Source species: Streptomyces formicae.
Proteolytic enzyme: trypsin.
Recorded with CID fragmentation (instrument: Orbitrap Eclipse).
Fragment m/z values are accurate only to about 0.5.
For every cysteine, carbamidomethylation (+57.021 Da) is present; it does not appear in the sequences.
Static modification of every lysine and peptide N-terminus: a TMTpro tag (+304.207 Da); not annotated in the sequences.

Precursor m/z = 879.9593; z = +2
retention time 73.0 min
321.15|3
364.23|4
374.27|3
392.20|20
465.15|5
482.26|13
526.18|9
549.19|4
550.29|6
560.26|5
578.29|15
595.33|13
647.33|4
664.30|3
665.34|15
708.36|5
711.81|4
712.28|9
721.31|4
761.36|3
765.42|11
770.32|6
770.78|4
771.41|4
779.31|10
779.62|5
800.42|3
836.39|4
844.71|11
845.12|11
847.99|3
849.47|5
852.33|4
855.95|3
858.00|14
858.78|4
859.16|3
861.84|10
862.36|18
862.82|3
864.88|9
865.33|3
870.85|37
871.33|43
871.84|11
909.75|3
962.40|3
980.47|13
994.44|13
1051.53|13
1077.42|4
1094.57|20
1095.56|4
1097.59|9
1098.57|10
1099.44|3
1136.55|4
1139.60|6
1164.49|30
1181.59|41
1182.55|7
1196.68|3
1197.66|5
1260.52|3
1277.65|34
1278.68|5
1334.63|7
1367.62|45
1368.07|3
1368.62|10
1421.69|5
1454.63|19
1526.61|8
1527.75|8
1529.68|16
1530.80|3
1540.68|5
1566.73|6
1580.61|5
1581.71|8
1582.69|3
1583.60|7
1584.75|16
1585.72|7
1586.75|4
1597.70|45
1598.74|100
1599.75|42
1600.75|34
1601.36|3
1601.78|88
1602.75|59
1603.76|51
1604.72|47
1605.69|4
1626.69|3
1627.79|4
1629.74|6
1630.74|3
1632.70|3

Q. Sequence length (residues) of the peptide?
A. Length: 13 residues.

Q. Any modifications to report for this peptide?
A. Modifications to report: none.

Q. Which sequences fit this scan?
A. SWSNTNGLLGSYR
Chance of being right: 99%
Also possible: none

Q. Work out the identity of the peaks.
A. y(2)-NH3 = 321.15; a(1) = 364.23; b(1) = 392.20; y(4)-NH3 = 465.15; y(4) = 482.26; a(2) = 550.29; b(2)-H2O = 560.26; b(2) = 578.29; y(5) = 595.33; b(3)-H2O = 647.33; b(3) = 665.34; y(6) = 708.36; b(4)-H2O = 761.36; y(7) = 765.42; b(4) = 779.31; a(5) = 852.33; b(5)-H2O or y(8)-NH3 = 862.36; p-H2O^2 = 871.33; y(9)-H2O = 962.40; y(9) = 980.47; b(6) = 994.44; b(7) = 1051.53; y(10)-NH3 = 1077.42; y(10) = 1094.57; y(10) isotope = 1095.56; a(8) = 1136.55; b(8) or y(11)-NH3 = 1164.49; y(11) = 1181.59; y(11) isotope = 1182.55; b(9) = 1277.65; b(9) isotope = 1278.68; b(10) = 1334.63; y(12) = 1367.62; b(11) = 1421.69; b(12)-H2O = 1566.73; b(12) = 1584.75; b(12) isotope = 1585.72

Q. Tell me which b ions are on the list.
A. b1, b2, b3, b4, b6, b7, b9, b10, b11 and b12.

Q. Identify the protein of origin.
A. D-alanyl-D-alanine carboxypeptidase (KY5_4136c, A0A291QCF1), residues 229 to 241.

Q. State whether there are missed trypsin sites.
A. Zero missed sites.

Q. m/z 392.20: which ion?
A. The m/z 392.20 peak is b(1), meaning the first residue (S), charge 1+.